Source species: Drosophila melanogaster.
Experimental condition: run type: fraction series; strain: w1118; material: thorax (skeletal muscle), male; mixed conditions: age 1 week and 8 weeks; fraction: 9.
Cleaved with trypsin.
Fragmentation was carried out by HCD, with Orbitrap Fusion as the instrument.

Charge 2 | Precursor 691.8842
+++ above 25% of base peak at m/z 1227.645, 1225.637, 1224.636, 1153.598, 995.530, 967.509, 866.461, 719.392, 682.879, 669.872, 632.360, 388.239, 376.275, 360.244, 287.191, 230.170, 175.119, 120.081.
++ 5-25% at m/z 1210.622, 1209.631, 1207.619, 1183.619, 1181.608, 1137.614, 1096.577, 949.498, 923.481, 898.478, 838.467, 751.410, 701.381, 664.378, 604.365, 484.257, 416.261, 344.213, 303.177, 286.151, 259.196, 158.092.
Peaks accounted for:
y1 +R: 175.119
y3 +GA: 303.177
y4 +L: 416.261
y6 +FT: 664.378
y7 +S: 751.410
y8 +F: 898.478
y9 +P: 995.530
y10 +T: 1096.577
b1 +[+229.1629]-G: 287.191
b2 +T: 388.239
b4 +PF: 632.360
b5 +S: 719.392
b6 +F: 866.461
b7 +T: 967.509
b9 +LG: 1137.614
y1-NH3: 158.092
y3-NH3: 286.151
b5-H2O: 701.381
b7-H2O: 949.498
a1: 259.196
a2: 360.244
a4: 604.365
a6: 838.467
precursor-H2O 2+: 682.879
immonium F: 120.081
tag ion: 230.170
Candidate: [+229.1629]-GTPFSFTLGAR
Match confidence: firm
Also possible: none close
PTMs: a TMT 6/10/11-plex tag on the N-terminus | Molecular formula: C61[13C]4H100N15[15N]O17 | Calculated mass: 1381.7557 Da | Explained intensity: 65% | Bonds covered: 10 of 10 | Residues the ladder does not order: none